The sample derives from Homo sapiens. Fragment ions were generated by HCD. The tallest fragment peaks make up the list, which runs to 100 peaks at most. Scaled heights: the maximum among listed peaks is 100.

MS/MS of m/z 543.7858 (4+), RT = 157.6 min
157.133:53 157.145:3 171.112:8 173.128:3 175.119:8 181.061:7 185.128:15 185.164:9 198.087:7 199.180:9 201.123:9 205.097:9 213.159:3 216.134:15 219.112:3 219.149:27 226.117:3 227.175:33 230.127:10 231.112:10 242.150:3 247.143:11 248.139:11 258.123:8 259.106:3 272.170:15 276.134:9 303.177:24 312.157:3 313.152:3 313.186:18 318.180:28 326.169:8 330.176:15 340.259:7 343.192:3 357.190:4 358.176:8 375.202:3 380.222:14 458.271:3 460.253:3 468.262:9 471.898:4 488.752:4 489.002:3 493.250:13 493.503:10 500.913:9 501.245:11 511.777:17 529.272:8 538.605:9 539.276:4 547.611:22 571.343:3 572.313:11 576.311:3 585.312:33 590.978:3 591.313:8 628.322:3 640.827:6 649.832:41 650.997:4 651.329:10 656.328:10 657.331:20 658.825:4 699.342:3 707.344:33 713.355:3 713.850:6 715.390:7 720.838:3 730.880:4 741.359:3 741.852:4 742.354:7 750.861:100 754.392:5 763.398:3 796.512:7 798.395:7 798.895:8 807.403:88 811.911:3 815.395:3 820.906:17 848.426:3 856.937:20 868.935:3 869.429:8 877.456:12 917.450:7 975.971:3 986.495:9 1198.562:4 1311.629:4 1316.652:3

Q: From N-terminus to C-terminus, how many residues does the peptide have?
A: Residues: 18.

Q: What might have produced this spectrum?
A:
1. AIQFVLSDEFSHLRPEQR - confident

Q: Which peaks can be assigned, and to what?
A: {"a2": 157.133, "internal-LS-CO": 173.128, "y1": 175.119, "b2": 185.128, "internal-VL-CO": 185.164, "internal-LS": 201.123, "internal-VL": 213.159, "internal-FV-CO": 219.149, "internal-IQ": 242.150, "internal-FV": 247.143, "internal-QF-CO": 248.139, "internal-QF": 276.134, "y2": 303.177, "b3": 313.186, "y5^2": 343.192, "internal-QFV": 375.202, "b4": 460.253, "y7^2": 468.262, "y11^3": 471.898, "y12^3": 500.913, "y12^3 iso1": 501.245, "y8^2": 511.777, "y4": 529.272, "y13^3": 538.605, "prec-H2O^4": 539.276, "y9-H2O^2": 576.311, "y9^2": 585.312, "y10-H2O^2": 640.827, "y10^2": 649.832, "y11^2": 707.344, "y12-H2O^2": 741.852, "y12-NH3^2": 742.354, "y12^2": 750.861, "y13-H2O^2": 798.395, "y13-NH3^2": 798.895, "y13^2": 807.403, "y14-NH3^2": 848.426, "y14^2": 856.937}